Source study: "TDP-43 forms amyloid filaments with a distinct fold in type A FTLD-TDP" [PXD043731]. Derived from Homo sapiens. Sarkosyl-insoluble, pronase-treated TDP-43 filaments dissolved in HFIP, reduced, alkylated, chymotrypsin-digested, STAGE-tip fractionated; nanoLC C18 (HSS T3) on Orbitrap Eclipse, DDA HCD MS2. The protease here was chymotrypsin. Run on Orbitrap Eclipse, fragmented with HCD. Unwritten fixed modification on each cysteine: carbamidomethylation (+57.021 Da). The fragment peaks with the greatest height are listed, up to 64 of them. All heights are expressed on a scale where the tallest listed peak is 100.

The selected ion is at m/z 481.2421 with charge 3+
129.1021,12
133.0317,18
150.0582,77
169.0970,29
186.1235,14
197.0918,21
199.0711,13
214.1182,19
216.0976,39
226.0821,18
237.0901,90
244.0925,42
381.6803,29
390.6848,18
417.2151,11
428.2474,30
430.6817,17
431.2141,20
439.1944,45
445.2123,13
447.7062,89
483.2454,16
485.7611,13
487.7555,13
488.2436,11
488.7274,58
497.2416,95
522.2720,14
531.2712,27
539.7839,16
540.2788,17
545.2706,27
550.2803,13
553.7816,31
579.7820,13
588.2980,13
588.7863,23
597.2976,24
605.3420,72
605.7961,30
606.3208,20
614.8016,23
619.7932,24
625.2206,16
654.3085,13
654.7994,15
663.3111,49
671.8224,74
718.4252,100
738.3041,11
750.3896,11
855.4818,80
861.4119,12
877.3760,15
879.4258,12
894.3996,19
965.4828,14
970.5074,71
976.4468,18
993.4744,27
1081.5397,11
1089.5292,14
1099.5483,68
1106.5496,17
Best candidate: VNEEDHLRVISM
ID confidence: 0.98
PTMs: none
Molecular formula: C60H100N18O21S
Mass error: +0.9 ppm
Matched intensity: 61%
Bonds covered: 10 of 11
Order not shown by the fragments: V9-I10
Peak identities: y1+ (150.0582), a2+ (186.1235), b2-NH3+ (197.0918), b2+ (214.1182), internal NE-CO (216.0976), internal NE-H2O (226.0821), y2+ (237.0901), internal NE (244.0925), y7++ (428.2474), y8++ (485.7611), b8-NH3++ (488.7274), b8++ (497.2416), y9++ (550.2803), y5+ (605.3420), y10-H2O++ (605.7961), y10++ (614.8016), y11-NH3++ (663.3111), y11++ (671.8224), y6+ (718.4252), y7+ (855.4818), a8+ (965.4828), y8+ (970.5074), b8-NH3+ (976.4468), b8+ (993.4744), y9-H2O+ (1081.5397), y9+ (1099.5483)